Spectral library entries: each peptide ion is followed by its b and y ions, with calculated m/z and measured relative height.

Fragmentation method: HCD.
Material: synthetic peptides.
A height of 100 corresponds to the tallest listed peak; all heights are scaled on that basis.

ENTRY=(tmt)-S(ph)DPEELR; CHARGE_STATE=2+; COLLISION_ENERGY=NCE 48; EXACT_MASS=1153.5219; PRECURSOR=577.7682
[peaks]
peak_mz 175.119 height 89 ann y1
peak_mz 288.203 height 81 ann y2
peak_mz 322.174 height 2 ann y5^2
peak_mz 397.169 height 6 ann b1
peak_mz 417.246 height 18 ann y3
peak_mz 512.195 height 16 ann b2
peak_mz 546.288 height 3 ann y4
peak_mz 643.341 height 100 ann y5
peak_mz 738.291 height 3 ann b4

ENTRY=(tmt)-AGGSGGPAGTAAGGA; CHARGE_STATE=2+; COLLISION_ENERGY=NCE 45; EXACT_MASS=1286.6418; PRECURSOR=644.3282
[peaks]
peak_mz 147.076 height 9 ann y2
peak_mz 204.098 height 6 ann y3
peak_mz 275.135 height 2 ann y4
peak_mz 301.207 height 5 ann b1
peak_mz 358.229 height 2 ann b2
peak_mz 415.250 height 4 ann b3
peak_mz 502.282 height 6 ann b4
peak_mz 559.304 height 11 ann b5
peak_mz 616.325 height 100 ann b6
peak_mz 713.378 height 2 ann b7
peak_mz 784.415 height 10 ann b8
peak_mz 841.437 height 8 ann b9
peak_mz 942.484 height 2 ann b10

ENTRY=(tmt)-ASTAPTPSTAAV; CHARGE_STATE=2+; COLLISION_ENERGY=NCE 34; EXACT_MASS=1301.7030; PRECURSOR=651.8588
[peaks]
peak_mz 118.086 height 3 ann y1
peak_mz 189.123 height 7 ann y2
peak_mz 301.207 height 2 ann b1
peak_mz 388.239 height 2 ann b2
peak_mz 489.287 height 8 ann b3
peak_mz 545.293 height 7 ann y6
peak_mz 560.324 height 55 ann b4
peak_mz 646.341 height 1 ann y7
peak_mz 657.377 height 3 ann b5
peak_mz 758.425 height 100 ann b6
peak_mz 942.509 height 5 ann b8
peak_mz 1043.557 height 2 ann b9
peak_mz 1114.594 height 2 ann b10

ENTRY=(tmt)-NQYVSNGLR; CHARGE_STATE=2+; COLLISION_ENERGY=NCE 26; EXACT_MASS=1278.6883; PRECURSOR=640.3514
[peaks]
peak_mz 175.119 height 100 ann y1
peak_mz 344.213 height 21 ann b1
peak_mz 345.224 height 22 ann y3
peak_mz 472.272 height 17 ann b2
peak_mz 546.299 height 8 ann y5
peak_mz 635.335 height 14 ann b3
peak_mz 645.368 height 5 ann y6
peak_mz 734.403 height 27 ann b4
peak_mz 808.431 height 10 ann y7
peak_mz 821.435 height 9 ann b5
peak_mz 935.478 height 8 ann b6
peak_mz 936.490 height 30 ann y8
peak_mz 992.500 height 16 ann b7
peak_mz 1105.584 height 27 ann b8

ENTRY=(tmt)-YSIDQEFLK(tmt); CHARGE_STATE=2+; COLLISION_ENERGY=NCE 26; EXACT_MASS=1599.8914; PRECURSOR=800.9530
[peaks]
peak_mz 376.276 height 50 ann y1
peak_mz 393.234 height 41 ann b1
peak_mz 480.266 height 22 ann b2
peak_mz 489.360 height 21 ann y2
peak_mz 593.350 height 21 ann b3
peak_mz 636.428 height 31 ann y3
peak_mz 708.377 height 100 ann b4
peak_mz 765.471 height 14 ann y4
peak_mz 836.435 height 10 ann b5
peak_mz 893.529 height 67 ann y5
peak_mz 965.478 height 21 ann b6
peak_mz 1008.556 height 22 ann y6
peak_mz 1112.546 height 13 ann b7
peak_mz 1121.640 height 8 ann y7
peak_mz 1208.672 height 24 ann y8
peak_mz 1225.630 height 17 ann b8

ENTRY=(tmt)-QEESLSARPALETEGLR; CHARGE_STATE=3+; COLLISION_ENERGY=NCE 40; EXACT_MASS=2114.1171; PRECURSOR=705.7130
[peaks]
peak_mz 175.119 height 79 ann y1
peak_mz 288.161 height 2 ann y5^2
peak_mz 288.203 height 4 ann y2
peak_mz 345.224 height 54 ann y3
peak_mz 358.229 height 30 ann b1
peak_mz 474.267 height 7 ann y4
peak_mz 487.271 height 29 ann b2
peak_mz 493.269 height 3 ann y9^2
peak_mz 565.804 height 13 ann b8^2
peak_mz 571.320 height 3 ann y10^2
peak_mz 575.315 height 31 ann y5
peak_mz 606.838 height 3 ann y11^2
peak_mz 616.314 height 40 ann b3
peak_mz 649.849 height 7 ann b10^2
peak_mz 650.354 height 7 ann y12^2
peak_mz 703.346 height 57 ann b4
peak_mz 704.357 height 28 ann y6
peak_mz 706.391 height 26 ann b11^2
peak_mz 706.896 height 8 ann y13^2
peak_mz 750.412 height 13 ann y14^2
peak_mz 770.912 height 17 ann b12^2
peak_mz 814.934 height 9 ann y15^2
peak_mz 816.430 height 26 ann b5
peak_mz 817.441 height 23 ann y7
peak_mz 821.436 height 7 ann b13^2
peak_mz 879.455 height 9 ann y16^2
peak_mz 885.957 height 14 ann b14^2
peak_mz 888.479 height 20 ann y8
peak_mz 903.462 height 22 ann b6
peak_mz 914.468 height 15 ann b15^2
peak_mz 971.010 height 10 ann b16^2
peak_mz 974.499 height 11 ann b7
peak_mz 985.531 height 100 ann y9
peak_mz 1298.690 height 1 ann b10
peak_mz 1757.903 height 2 ann y16

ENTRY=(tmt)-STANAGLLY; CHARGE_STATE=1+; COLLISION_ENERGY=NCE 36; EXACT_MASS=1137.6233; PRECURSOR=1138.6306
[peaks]
peak_mz 317.202 height 22 ann b1
peak_mz 418.250 height 36 ann b2
peak_mz 489.287 height 36 ann b3
peak_mz 603.330 height 80 ann b4
peak_mz 674.367 height 39 ann b5
peak_mz 731.389 height 100 ann b6
peak_mz 844.473 height 42 ann b7
peak_mz 957.557 height 13 ann b8

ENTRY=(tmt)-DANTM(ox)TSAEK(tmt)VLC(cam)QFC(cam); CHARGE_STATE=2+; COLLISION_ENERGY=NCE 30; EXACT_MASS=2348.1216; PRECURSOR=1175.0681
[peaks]
peak_mz 179.048 height 13 ann y1
peak_mz 326.117 height 17 ann y2
peak_mz 345.197 height 80 ann b1
peak_mz 416.234 height 34 ann b2
peak_mz 454.175 height 8 ann y3
peak_mz 530.277 height 43 ann b3
peak_mz 614.206 height 24 ann y4
peak_mz 631.325 height 32 ann b4
peak_mz 727.290 height 13 ann y5
peak_mz 762.392 height 49 ann b10^2
peak_mz 778.360 height 16 ann b5
peak_mz 811.927 height 64 ann b11^2
peak_mz 826.359 height 4 ann y6
peak_mz 868.469 height 70 ann b12^2
peak_mz 879.408 height 10 ann b6
peak_mz 948.484 height 52 ann b13^2
peak_mz 1012.513 height 90 ann b14^2
peak_mz 1037.477 height 10 ann b8
peak_mz 1086.047 height 100 ann b15^2
peak_mz 1183.616 height 31 ann y7
peak_mz 1312.659 height 15 ann y8
peak_mz 1383.696 height 13 ann y9
peak_mz 1470.728 height 18 ann y10
peak_mz 1523.778 height 4 ann b10
peak_mz 1571.776 height 11 ann y11
peak_mz 1622.846 height 7 ann b11
peak_mz 1735.930 height 5 ann b12

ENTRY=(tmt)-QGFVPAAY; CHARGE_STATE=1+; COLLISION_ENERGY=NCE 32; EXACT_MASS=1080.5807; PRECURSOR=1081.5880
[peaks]
peak_mz 358.229 height 12 ann b1
peak_mz 415.250 height 13 ann b2
peak_mz 421.208 height 6 ann y4
peak_mz 520.277 height 1 ann y5
peak_mz 562.319 height 100 ann b3
peak_mz 661.387 height 84 ann b4
peak_mz 758.440 height 3 ann b5
peak_mz 829.477 height 12 ann b6
peak_mz 900.514 height 12 ann b7

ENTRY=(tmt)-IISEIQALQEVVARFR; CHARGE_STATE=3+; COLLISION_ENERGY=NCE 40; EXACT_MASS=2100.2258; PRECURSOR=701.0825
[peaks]
peak_mz 175.119 height 18 ann y1
peak_mz 275.166 height 2 ann y4^2
peak_mz 322.187 height 8 ann y2
peak_mz 324.701 height 3 ann y5^2
peak_mz 343.254 height 22 ann b1
peak_mz 374.235 height 10 ann y6^2
peak_mz 438.756 height 3 ann y7^2
peak_mz 456.338 height 17 ann b2
peak_mz 478.288 height 2 ann y3
peak_mz 502.785 height 5 ann y8^2
peak_mz 543.370 height 14 ann b3
peak_mz 549.326 height 5 ann y4
peak_mz 559.327 height 6 ann y9^2
peak_mz 594.846 height 4 ann y10^2
peak_mz 648.394 height 7 ann y5
peak_mz 658.875 height 4 ann y11^2
peak_mz 672.413 height 100 ann b4
peak_mz 715.417 height 9 ann y12^2
peak_mz 747.462 height 9 ann y6
peak_mz 779.939 height 2 ann y13^2
peak_mz 785.497 height 45 ann b5
peak_mz 823.455 height 9 ann y14^2
peak_mz 876.505 height 10 ann y7
peak_mz 879.997 height 14 ann y15^2
peak_mz 890.530 height 4 ann b14^2
peak_mz 913.556 height 27 ann b6
peak_mz 964.064 height 5 ann b15^2
peak_mz 984.593 height 23 ann b7
peak_mz 1004.564 height 11 ann y8
peak_mz 1097.677 height 5 ann b8
peak_mz 1117.648 height 6 ann y9
peak_mz 1188.685 height 6 ann y10
peak_mz 1316.743 height 3 ann y11
peak_mz 1429.827 height 1 ann y12
peak_mz 1645.902 height 1 ann y14